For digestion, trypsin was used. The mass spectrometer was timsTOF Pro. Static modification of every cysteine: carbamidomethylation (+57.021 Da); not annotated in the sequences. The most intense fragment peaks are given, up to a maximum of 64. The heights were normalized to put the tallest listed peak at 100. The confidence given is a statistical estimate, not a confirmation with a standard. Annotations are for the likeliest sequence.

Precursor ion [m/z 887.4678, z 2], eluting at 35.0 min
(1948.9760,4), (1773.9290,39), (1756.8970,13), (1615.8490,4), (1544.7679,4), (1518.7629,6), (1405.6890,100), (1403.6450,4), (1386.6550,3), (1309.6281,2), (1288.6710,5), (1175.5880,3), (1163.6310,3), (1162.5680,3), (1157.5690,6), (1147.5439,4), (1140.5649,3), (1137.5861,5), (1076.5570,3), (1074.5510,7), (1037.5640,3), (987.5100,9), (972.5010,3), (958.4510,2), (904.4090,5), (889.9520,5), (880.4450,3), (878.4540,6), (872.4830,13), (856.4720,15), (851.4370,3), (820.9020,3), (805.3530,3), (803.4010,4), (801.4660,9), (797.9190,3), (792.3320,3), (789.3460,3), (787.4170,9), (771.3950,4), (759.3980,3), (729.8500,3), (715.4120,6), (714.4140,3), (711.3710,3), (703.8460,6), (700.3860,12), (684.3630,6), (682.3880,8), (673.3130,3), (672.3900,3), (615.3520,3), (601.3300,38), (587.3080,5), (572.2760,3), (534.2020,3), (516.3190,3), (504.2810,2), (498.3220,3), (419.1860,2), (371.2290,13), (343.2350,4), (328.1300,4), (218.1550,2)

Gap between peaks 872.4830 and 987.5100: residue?
The residue mass of aspartate (D) is 115.0269, which matches the gap of 115.0270.

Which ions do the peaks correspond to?
y5 at 516.3190, y8 +DQI at 872.4830, y9 +D at 987.5100, y10 +S at 1074.5510, y12 +TL at 1288.6710, y15 +VLD at 1615.8490, b4 at 371.2290, b6 +DT at 587.3080, b7 +L at 700.3860, b8 +S at 787.4170, y13-NH3 at 1386.6550, a4 at 343.2350, a7 at 672.3900, prec-H2O^2+ at 878.4540, prec at 1773.9290

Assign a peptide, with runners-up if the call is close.
ASVLDTLSDDQIANLAK
Assignment confidence: near certain
Other contenders: -

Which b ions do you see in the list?
b4, b6, b7 and b8.

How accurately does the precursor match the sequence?
Theoretical m/z 887.4651; mass error +3.1 ppm.

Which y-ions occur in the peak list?
y5, y8, y9, y10, y12 and y15.